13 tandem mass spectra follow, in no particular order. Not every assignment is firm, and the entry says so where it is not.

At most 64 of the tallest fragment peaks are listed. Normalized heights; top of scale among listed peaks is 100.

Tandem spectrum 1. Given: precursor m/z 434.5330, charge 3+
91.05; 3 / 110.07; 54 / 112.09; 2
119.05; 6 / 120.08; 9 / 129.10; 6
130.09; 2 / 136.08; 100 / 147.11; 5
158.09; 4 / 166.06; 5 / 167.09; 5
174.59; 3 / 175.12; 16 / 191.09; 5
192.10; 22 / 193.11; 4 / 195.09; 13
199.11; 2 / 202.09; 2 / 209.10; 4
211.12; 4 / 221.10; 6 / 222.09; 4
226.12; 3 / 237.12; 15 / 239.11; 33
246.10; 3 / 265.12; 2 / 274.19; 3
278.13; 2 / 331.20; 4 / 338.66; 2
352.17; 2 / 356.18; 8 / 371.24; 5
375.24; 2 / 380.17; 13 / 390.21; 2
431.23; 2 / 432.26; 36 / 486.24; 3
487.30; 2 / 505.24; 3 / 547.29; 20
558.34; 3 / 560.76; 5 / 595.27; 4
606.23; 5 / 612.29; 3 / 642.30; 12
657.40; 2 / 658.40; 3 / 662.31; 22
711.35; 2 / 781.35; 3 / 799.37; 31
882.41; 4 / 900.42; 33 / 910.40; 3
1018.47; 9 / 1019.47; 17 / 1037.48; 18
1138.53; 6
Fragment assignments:
mz,ion
110.07,H immonium
112.09,R-NH3 immonium
136.08,Y immonium
158.09,y1-NH3
175.12,y1
211.12,int(TH-CO)
221.10,int(TH-H2O)
237.12,a2
239.11,int(TH)
265.12,b2
274.19,y2
375.24,y3
432.26,y4
547.29,y5
560.76,y10-H2O²⁺
662.31,y6
799.37,y7
882.41,y8-H2O
900.42,y8
1019.47,y9-H2O
1037.48,y9
1138.53,y10
Ranked matches:
  YTHTHDDGTVR	almost certain, 99%
Organism: Streptomyces rimosus
Termini: one end was not made by the enzyme
Residues whose order the peaks leave open: none

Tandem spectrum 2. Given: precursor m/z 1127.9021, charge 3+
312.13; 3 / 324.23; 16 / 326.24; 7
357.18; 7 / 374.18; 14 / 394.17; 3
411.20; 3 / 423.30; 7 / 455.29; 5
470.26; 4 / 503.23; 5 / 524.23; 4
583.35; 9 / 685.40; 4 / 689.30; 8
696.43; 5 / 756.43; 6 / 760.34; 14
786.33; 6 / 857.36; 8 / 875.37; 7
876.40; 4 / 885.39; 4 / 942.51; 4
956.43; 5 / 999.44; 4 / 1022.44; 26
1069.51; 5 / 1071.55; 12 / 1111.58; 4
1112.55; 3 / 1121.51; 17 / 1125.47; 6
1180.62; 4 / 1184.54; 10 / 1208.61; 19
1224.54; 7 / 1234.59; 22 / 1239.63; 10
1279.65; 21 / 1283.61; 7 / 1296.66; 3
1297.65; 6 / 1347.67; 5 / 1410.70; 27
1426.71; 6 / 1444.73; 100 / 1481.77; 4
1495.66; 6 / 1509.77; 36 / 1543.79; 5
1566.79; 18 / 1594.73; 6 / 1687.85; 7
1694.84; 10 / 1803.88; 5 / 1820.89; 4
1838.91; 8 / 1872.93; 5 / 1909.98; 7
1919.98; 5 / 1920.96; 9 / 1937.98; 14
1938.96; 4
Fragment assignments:
mz,ion
324.23,int(PIL)
326.24,b3
357.18,int(VEQ)
374.18,y3
423.30,int(VPIL)
455.29,b4
470.26,int(IVEQ)
503.23,y4
524.23,int(AWEH)
583.35,b5
689.30,y5
696.43,b6
760.34,y6
857.36,y7-H2O
875.37,y7
1022.44,y8
1111.58,b9
1121.51,y9
1234.59,y10
1239.63,b10
1296.66,b11
1347.67,y11
1410.70,b12
1426.71,y12-H2O
1444.73,y12
1481.77,a13
1509.77,b13
1543.79,y13
1566.79,b14
1687.85,y15
1694.84,b15
1820.89,b17-H2O
1838.91,b17
1872.93,y17
1909.98,a18
1919.98,b18-H2O
1920.96,b18-NH3
1937.98,b18
Ranked matches:
  LIVEQIYDHQGNVGQGSVPILVFDAWEHAF	almost certain, 99%
Organism: Streptomyces rimosus
Termini: one end was not made by the enzyme
Residues whose order the peaks leave open: L1-V3, Y7-H9, G16-S17, H28-F30

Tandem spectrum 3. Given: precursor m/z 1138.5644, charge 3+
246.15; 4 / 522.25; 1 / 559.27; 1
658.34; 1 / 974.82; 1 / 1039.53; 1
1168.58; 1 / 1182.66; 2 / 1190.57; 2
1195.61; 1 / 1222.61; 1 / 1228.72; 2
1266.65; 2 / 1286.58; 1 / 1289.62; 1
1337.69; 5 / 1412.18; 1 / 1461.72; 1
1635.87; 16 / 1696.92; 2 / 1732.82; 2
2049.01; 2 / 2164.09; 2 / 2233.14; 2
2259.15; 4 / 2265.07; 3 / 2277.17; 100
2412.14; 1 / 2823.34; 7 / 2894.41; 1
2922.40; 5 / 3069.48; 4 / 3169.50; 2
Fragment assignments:
mz,ion
246.15,y2
559.27,b6
658.34,b7
1195.61,b11
1266.65,b12
1337.69,b13
1412.18,b27²⁺
1461.72,b28²⁺
1732.82,y15-H2O
2823.34,b27
2894.41,a28
2922.40,b28
3069.48,b29
Ranked matches:
  GSTELAVWTLHAAPGATSEPHSLNHEEVFVVQ	highly likely, 90%
Organism: Streptomyces rimosus
Termini: one end was not made by the enzyme
Residues whose order the peaks leave open: G1-A6, W8-H11, P14-E27, V31-Q32

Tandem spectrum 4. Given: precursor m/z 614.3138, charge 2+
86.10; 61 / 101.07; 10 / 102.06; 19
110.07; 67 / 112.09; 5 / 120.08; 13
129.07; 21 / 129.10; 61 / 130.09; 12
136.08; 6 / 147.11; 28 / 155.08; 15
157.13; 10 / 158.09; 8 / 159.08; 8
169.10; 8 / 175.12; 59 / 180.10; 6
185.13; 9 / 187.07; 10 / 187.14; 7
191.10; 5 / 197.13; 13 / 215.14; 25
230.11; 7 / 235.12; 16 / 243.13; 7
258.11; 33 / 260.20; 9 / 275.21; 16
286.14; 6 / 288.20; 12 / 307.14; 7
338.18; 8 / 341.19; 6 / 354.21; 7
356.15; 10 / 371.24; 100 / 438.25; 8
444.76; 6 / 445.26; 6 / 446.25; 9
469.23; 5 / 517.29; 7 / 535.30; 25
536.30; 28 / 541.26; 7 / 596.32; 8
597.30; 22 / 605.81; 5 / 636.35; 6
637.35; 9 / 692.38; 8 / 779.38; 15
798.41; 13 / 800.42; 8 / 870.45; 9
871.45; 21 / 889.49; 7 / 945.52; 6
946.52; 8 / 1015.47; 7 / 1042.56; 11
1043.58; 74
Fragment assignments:
mz,ion
101.07,a2
102.06,E immonium
110.07,H immonium
120.08,F immonium
129.07,b2
129.10,y1-H2O
130.09,y1-NH3
147.11,y1
230.11,a3
258.11,b3
286.14,int(GEV)
341.19,y3
438.25,y4
535.30,y5
536.30,y5+i
636.35,y6
637.35,y6+i
870.45,y8
871.45,y8+i
Ranked matches:
  AGEVSFTPPGHK as its M+1 isotope	almost certain, 99%
Organism: Streptomyces rimosus
Residues whose order the peaks leave open: A1-G2, S5-F6, G10-H11

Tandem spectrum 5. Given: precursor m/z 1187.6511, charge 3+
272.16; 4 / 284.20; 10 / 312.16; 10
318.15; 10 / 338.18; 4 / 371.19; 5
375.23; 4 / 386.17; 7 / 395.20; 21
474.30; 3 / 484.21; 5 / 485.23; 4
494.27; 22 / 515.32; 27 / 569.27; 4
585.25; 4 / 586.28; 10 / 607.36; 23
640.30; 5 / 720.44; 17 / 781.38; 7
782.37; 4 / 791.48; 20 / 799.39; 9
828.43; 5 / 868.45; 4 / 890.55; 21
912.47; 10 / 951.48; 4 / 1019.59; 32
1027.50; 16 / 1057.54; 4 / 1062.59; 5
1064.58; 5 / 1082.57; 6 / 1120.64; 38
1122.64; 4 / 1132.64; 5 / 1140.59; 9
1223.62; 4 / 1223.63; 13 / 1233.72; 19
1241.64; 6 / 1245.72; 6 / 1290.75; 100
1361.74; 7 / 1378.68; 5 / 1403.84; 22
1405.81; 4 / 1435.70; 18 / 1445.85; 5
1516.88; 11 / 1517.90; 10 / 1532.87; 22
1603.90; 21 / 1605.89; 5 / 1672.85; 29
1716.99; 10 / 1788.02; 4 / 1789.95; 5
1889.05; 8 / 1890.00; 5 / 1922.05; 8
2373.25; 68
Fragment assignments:
mz,ion
272.16,int(TLG)
284.20,b3
312.16,int(PVD)
338.18,y2
371.19,int(AEIG)
395.20,y3
484.21,int(PVDGD)
494.27,y4
585.25,int(PVDGDT)
607.36,y5
720.44,y6
791.48,y7
868.45,b9
890.55,y8
951.48,b10-H2O
1019.59,y9
1064.58,b11-H2O
1082.57,b11
1120.64,y10
1233.72,y11
1290.75,y12
1403.84,y13
1532.87,y14
1603.90,y15
1922.05,y18
Ranked matches:
  ALVPVDGDTTILDLTLGNFAEIGLTEVAIIVGYR as its M+2 isotope	almost certain, 98%
Organism: Streptomyces rimosus
Residues whose order the peaks leave open: A1-V3, P4-T9, T10-I11, L12-L16, G17-F19, Y33-R34

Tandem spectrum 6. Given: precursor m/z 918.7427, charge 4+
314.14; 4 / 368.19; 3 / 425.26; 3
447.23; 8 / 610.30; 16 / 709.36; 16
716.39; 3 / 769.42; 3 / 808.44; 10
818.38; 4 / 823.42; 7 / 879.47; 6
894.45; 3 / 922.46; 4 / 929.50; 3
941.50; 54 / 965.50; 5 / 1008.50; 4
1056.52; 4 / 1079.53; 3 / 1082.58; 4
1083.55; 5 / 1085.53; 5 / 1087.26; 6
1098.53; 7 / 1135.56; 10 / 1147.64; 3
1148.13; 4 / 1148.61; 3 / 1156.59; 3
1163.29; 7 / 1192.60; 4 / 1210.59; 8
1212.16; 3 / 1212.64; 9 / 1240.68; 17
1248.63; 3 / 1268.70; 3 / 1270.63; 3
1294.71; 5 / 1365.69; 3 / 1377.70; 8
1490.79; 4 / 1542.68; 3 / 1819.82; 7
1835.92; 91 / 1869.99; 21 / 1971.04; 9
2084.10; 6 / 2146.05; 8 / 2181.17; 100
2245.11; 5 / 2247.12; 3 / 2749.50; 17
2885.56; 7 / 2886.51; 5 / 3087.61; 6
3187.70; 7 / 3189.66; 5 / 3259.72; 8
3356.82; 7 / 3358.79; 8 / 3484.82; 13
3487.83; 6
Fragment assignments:
mz,ion
314.14,b4
716.39,y6
808.44,y21³⁺
922.46,b10
941.50,y8
1056.52,y9
1082.58,y19-NH3²⁺
1135.56,b13
1147.64,y20²⁺
1212.16,y21²⁺
1248.63,b14
1268.70,y22²⁺
1377.70,b15
1490.79,b16
1869.99,y16
1971.04,y17
2084.10,y18
2181.17,y19
2749.50,y25
2886.51,y26
3187.70,y29
3189.66,b31
Ranked matches:
  GQGAVAVMAHGGVIELPITPQRPVHVDPQAYVAHR as its M+1 isotope	highly likely, 90%
Organism: Streptomyces rimosus
Residues whose order the peaks leave open: G1-A4, V5-A6, V7-A9, G11-V13, P20-V26, P28-Q29, A30-Y31, V32-R35

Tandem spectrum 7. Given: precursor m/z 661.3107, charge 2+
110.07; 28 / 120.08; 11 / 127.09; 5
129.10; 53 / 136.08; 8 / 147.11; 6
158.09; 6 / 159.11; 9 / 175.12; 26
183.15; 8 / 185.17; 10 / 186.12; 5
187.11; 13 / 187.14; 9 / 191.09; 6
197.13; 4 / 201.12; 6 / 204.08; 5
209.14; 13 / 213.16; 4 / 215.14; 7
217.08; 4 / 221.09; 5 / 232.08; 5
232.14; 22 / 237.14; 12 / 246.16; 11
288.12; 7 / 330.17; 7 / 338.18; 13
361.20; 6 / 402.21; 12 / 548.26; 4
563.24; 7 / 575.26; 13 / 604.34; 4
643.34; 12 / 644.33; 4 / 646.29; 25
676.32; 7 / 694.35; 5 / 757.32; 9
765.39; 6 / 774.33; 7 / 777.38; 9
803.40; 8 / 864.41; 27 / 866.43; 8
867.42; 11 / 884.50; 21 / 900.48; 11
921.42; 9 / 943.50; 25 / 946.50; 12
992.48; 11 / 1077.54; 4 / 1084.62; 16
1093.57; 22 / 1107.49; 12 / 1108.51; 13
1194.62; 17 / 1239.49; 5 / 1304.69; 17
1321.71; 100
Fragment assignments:
mz,ion
120.08,F immonium
158.09,y1-NH3
175.12,y1
187.14,a2
197.13,b2-H2O
215.14,b2
232.14,y2
288.12,int(TDA)
330.17,b3
575.26,y6
646.29,y7
757.32,y8-NH3
921.42,y9
1107.49,y11
Ranked matches:
  LTDAFQAGNGN[+0.9840]GR	more likely than not, 80%
  LTDAFQAGN[+0.9840]GNGR	less likely, 20%
Organism: Streptomyces rimosus

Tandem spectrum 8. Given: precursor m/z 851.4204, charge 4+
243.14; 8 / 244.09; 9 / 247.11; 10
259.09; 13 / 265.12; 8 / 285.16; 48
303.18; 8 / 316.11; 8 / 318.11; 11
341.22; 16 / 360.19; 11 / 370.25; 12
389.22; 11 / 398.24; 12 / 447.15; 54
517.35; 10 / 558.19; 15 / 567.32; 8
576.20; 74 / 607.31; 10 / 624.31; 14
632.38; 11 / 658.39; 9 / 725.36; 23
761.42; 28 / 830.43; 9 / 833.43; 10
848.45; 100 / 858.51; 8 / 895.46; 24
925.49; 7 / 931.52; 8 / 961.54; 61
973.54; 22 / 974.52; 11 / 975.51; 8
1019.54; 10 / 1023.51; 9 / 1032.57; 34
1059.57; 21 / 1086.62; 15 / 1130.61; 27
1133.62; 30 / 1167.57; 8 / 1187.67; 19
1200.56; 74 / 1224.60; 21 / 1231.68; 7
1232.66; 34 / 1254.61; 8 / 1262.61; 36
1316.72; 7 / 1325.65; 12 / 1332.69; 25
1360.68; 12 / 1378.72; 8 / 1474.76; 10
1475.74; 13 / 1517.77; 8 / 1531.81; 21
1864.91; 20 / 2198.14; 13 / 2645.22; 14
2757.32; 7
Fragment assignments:
mz,ion
285.16,b3
370.25,a4
398.24,b4
517.35,y4
567.32,y10²⁺
632.38,y5
761.42,y6
830.43,y7-H2O
848.45,y7
925.49,b8-H2O
961.54,y8
1032.57,y9
1133.62,y10
1517.77,y14-H2O
1864.91,y17
2645.22,y23
Ranked matches:
  LGNLVM[+15.9949]LWDDNHISIEGDTETAISEDTIKR as its M+1 isotope	more likely than not, 80%

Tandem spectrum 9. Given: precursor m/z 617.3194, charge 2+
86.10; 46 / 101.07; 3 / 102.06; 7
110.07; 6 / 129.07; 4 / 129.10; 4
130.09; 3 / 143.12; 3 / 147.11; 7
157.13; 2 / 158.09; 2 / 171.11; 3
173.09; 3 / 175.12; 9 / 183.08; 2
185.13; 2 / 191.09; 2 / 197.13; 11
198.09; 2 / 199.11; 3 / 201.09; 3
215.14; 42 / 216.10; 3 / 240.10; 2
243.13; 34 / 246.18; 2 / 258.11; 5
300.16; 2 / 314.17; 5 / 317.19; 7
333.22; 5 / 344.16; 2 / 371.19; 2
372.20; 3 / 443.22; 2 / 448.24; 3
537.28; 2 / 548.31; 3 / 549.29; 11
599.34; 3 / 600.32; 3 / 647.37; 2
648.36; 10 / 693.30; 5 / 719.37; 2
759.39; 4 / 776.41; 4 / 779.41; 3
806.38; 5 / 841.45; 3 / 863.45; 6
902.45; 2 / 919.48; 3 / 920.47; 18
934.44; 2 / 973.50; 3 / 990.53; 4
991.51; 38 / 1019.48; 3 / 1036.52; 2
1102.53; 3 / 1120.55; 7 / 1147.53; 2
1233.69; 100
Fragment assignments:
mz,ion
86.10,L/I immonium
101.07,Q immonium
102.06,E immonium
129.07,int(AG)
129.10,y1-H2O
130.09,y1-NH3
147.11,y1
173.09,int(EA-CO)
183.08,int(EA-H2O)
198.09,int(SQ-H2O)
201.09,int(EA)
215.14,a2
216.10,int(SQ)
240.10,int(EAG-H2O)
243.13,b2
246.18,y2
258.11,int(EAG)
314.17,b3
333.22,y3
344.16,int(AGSQ)
371.19,b4
448.24,y4
549.29,y5
648.36,y6
759.39,y7-NH3
776.41,y7
863.45,y8
902.45,y9-H2O
920.47,y9
973.50,y10-H2O
991.51,y10
1120.55,y11
Ranked matches:
  LEAGSQVTN[+0.9840]SVK	almost certain, 99%
Organism: Streptomyces rimosus
Residues whose order the peaks leave open: none

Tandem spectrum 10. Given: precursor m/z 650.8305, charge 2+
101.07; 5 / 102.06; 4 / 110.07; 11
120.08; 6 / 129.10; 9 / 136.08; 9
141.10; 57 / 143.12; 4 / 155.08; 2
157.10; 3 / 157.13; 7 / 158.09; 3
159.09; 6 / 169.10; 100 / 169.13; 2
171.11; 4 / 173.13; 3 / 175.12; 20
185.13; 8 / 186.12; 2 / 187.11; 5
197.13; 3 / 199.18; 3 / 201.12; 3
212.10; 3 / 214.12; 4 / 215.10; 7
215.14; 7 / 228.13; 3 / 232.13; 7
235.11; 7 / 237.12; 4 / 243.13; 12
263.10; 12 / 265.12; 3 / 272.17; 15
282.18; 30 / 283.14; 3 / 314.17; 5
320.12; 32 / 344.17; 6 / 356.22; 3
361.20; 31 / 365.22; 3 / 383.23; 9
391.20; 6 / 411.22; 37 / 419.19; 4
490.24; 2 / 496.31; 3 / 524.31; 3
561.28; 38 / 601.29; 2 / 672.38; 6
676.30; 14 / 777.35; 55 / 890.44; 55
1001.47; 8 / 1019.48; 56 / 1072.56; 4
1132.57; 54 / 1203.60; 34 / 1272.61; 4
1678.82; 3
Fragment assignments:
mz,ion
102.06,E immonium
141.10,a2
157.13,int(AL-CO)
158.09,y1-NH3
159.09,W immonium
169.10,b2
175.12,y1
185.13,int(AL)
197.13,int(IT-H2O)
215.14,int(IT)
243.13,int(LE)
282.18,b3
314.17,int(ALE)
344.17,y2-NH3
356.22,int(LEI)
361.20,y2
383.23,a4
411.22,b4
490.24,y3
496.31,a5
524.31,b5
561.28,y4
676.30,y5
777.35,y6
890.44,y7
1001.47,y8-H2O
1019.48,y8
1132.57,y9
1203.60,y10
Ranked matches:
  PALEITDAEWR	almost certain, 99%
Organism: Streptomyces rimosus
Residues whose order the peaks leave open: none

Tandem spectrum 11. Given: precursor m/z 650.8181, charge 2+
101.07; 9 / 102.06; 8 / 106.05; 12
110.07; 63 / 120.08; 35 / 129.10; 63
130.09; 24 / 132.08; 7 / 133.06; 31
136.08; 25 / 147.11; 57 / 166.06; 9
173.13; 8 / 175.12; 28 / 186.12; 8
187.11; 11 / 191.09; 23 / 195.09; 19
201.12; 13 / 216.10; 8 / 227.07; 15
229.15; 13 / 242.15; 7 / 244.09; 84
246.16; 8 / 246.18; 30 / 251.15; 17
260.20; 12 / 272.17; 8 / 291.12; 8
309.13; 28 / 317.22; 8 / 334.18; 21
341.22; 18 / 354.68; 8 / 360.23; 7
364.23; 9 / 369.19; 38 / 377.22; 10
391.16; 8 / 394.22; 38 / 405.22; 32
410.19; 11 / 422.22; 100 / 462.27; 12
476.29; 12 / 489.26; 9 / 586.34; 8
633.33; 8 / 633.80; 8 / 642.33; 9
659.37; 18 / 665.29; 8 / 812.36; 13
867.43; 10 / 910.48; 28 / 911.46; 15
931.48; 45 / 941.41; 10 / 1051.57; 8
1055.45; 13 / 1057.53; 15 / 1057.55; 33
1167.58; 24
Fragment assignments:
mz,ion
101.07,Q immonium
102.06,E immonium
110.07,H immonium
120.08,F immonium
129.10,y1-H2O
130.09,y1-NH3
147.11,y1
216.10,a2
227.07,b2-NH3
229.15,y2-NH3
244.09,b2
246.18,y2
360.23,y3
391.16,b3
489.26,y4
642.33,y6-NH3
659.37,y6
812.36,b8
910.48,y9
941.41,b9
1055.45,b10
1057.55,y10
1167.58,y11-H2O
Ranked matches:
  N[+0.9840]QFGGHAVENVK	highly likely, 90%
  NQ[+0.9840]FGGHAVENVK	less likely, 10%
Organism: Streptomyces rimosus
Residues whose order the peaks leave open: N1-Q2, G4-H6, A7-V8

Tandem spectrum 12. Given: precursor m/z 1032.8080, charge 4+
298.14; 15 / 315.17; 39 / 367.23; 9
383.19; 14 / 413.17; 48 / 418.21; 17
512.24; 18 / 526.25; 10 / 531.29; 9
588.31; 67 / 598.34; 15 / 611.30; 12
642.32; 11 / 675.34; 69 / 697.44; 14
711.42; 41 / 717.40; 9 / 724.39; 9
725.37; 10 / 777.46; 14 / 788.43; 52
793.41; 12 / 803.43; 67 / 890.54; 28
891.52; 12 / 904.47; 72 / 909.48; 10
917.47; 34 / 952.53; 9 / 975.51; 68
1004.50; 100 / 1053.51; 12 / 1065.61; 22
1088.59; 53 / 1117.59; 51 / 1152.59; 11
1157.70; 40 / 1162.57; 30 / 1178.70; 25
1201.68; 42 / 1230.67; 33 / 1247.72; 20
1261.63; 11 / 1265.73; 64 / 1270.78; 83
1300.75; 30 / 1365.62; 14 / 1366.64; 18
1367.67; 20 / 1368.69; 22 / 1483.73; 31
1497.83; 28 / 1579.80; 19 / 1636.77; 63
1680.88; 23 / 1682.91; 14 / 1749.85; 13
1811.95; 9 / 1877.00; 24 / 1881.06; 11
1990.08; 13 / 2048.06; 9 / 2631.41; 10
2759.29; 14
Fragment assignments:
mz,ion
367.23,int(PVIG)
383.19,int(VDPA)
418.21,y3
531.29,y4
588.31,y5
598.34,b5
675.34,y6
711.42,b6
788.43,y7
917.47,y8
952.53,b9
1004.50,y9
1065.61,b10
1117.59,y10
1178.70,b11
1230.67,y11
1247.72,b12-H2O
1265.73,b12
1497.83,y14
1680.88,b16
1877.00,b18
1990.08,b19
2631.41,b26
Ranked matches:
  YALHLLPSGILSPGC[+57.0215]TPVIGN[+0.9840]GVVVDPAVLLSELSGLNER	highly likely, 85%
  YALHLLPSGILSPGC[+57.0215]TPVIGNGVVVDPAVLLSELSGLNER as its M+1 isotope	less likely, 5%
Organism: Streptomyces rimosus
Residues whose order the peaks leave open: Y1-L5, P7-G9, P13-T16, P17-V18, G20-D26, P27-V29, N38-R40

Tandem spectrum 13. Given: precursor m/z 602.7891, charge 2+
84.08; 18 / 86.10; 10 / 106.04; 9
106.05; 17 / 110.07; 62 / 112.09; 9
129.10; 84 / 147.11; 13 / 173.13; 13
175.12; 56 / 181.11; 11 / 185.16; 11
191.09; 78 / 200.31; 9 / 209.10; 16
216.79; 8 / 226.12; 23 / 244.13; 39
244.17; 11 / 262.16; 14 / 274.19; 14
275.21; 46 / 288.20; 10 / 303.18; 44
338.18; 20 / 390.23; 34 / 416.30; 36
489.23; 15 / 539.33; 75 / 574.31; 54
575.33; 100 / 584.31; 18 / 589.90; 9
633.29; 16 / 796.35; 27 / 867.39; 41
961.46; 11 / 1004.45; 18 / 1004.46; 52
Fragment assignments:
mz,ion
110.07,H immonium
112.09,R-NH3 immonium
173.13,a2
175.12,y1
303.18,y2
338.18,b3
633.29,y5
796.35,y6
867.39,y7
1004.45,y8
Ranked matches:
  TVHAYTNDQR	almost certain, 99%
Organism: Streptomyces rimosus
Termini: one end was not made by the enzyme
Residues whose order the peaks leave open: T1-V2, T6-D8

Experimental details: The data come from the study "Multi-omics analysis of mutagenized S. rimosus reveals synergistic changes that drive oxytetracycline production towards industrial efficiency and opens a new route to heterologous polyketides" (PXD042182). The sample is from Streptomyces rimosus subsp. rimosus. The proteins were cleaved with trypsin. Instrument: Q Exactive HF. The peak lists were processed by MaxQuant, which moves fragments of known charge to their 1+ m/z.